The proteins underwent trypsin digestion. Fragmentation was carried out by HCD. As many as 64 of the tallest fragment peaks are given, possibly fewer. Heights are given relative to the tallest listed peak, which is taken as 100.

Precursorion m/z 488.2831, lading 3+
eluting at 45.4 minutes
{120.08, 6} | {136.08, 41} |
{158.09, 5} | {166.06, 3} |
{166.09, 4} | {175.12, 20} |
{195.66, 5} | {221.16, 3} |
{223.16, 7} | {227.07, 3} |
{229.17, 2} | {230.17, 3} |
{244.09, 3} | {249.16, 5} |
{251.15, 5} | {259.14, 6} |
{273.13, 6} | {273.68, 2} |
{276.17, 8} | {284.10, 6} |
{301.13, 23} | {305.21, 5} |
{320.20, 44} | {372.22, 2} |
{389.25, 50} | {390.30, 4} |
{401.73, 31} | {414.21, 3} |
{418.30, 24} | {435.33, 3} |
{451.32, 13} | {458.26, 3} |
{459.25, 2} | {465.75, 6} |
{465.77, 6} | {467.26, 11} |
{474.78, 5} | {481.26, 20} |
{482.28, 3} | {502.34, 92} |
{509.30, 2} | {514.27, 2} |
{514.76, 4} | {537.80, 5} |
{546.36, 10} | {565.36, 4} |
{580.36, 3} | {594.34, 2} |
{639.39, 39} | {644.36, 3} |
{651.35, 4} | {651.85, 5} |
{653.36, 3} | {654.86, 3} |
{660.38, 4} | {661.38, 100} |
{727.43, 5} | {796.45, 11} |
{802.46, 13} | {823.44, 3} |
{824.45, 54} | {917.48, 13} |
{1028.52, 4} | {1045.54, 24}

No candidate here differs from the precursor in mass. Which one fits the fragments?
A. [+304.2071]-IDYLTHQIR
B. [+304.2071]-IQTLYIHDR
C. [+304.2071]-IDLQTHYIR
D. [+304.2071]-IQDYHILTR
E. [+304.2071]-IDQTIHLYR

[+304.2071]-IQDYHILTR, option D.

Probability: 99%
Marked peaks: 175.12 (y1), 276.17 (y2), 389.25 (y3), 502.34 (y4), 639.39 (y5), 320.20 (y5++), 802.46 (y6), 401.73 (y6++), 917.48 (y7), 459.25 (y7++), 1045.54 (y8), 418.30 (b1), 546.36 (b2), 661.38 (b3), 824.45 (b4), 481.26 (b5++), 537.80 (b6++), 594.34 (b7++), 158.09 (y1-NH3), 259.14 (y2-NH3), 372.22 (y3-NH3), 1028.52 (y8-NH3), 514.27 (y8-H2O++), 514.76 (y8-NH3++), 644.36 (b3-NH3), 390.30 (a1), 796.45 (a4), 482.28 (prec-H2O+++), 223.16 (int(HI-CO)), 244.09 (int(QD)), 251.15 (int(HI)), 273.13 (int(YH-CO)), 301.13 (int(YH)), 414.21 (int(YHI)), 136.08 (immonium Y), 305.21 (whole tag)